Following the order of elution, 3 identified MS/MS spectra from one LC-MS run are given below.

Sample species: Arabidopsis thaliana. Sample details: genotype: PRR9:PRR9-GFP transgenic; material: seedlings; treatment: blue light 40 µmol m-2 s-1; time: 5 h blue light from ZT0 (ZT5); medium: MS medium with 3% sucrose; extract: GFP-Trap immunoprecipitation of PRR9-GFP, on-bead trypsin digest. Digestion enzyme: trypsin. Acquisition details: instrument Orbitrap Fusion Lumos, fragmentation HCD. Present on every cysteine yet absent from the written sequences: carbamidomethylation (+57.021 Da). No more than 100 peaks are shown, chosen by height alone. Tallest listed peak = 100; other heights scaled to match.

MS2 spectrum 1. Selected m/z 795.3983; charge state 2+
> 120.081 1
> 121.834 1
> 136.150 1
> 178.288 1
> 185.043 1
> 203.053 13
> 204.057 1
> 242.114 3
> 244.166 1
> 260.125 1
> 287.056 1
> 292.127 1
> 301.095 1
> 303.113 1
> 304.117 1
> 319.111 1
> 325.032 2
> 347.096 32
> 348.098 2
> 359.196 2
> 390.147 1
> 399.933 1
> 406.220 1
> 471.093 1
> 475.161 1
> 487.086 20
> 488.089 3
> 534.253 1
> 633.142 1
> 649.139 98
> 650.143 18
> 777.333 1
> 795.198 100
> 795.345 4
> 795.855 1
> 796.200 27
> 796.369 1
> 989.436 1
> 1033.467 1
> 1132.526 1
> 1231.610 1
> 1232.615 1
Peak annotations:
242.114,b3-H2O
244.166,y2
260.125,b3
359.196,b4
1033.467,y9
1132.526,y10
1231.610,y11
Sequence: STAVVVESVESEEPK - strong

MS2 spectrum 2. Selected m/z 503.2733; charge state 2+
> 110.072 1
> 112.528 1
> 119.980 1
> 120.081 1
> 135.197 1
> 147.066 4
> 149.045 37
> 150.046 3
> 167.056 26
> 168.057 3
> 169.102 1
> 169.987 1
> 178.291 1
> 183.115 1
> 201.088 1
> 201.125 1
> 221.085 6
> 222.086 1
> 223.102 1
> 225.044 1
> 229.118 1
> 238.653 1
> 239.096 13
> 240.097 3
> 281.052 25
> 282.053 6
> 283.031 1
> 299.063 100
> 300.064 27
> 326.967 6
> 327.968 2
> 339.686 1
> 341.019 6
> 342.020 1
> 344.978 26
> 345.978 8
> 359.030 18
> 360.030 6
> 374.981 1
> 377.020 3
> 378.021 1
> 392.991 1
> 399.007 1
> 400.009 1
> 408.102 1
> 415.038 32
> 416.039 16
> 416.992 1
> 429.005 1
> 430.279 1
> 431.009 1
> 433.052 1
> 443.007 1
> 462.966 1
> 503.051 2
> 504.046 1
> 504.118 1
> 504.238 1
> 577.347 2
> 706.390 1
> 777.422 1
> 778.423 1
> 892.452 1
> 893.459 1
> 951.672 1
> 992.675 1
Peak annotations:
120.081,imm(F)
201.125,a2
229.118,b2
430.279,y4
577.347,y5
706.390,y6
777.422,y7
778.423,y7 iso1
892.452,y8
893.459,y8 iso1
Sequence: LDAEFGVVR - strong

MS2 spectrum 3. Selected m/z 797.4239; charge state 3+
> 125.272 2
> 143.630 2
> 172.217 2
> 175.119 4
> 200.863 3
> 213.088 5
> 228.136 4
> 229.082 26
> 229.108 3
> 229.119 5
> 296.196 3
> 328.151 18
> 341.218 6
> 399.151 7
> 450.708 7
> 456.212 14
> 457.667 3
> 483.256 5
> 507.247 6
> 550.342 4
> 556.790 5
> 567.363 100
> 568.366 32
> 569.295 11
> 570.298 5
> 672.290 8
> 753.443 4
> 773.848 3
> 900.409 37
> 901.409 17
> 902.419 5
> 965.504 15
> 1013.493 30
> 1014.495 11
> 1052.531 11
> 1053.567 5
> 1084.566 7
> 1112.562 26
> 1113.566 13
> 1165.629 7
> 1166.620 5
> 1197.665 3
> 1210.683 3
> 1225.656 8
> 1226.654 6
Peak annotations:
175.119,y1
213.088,int(PD)
229.119,int(LD)
296.196,int(PVV)
399.151,int(PDAD)
450.708,b8²⁺
483.256,y9²⁺
507.247,b9²⁺
550.342,y5-NH3
556.790,b10²⁺
567.363,y5
568.366,y5 iso1
672.290,b6
900.409,b8
901.409,b8 iso1
902.419,b8 iso2
965.504,y9
1013.493,b9
1014.495,b9 iso1
1052.531,y10
1084.566,a10
1112.562,b10
1113.566,b10 iso1
1165.629,y11
1225.656,b11
1226.654,b11 iso1
Sequence: RAEDAELDLVILSPDADPPVVR - strong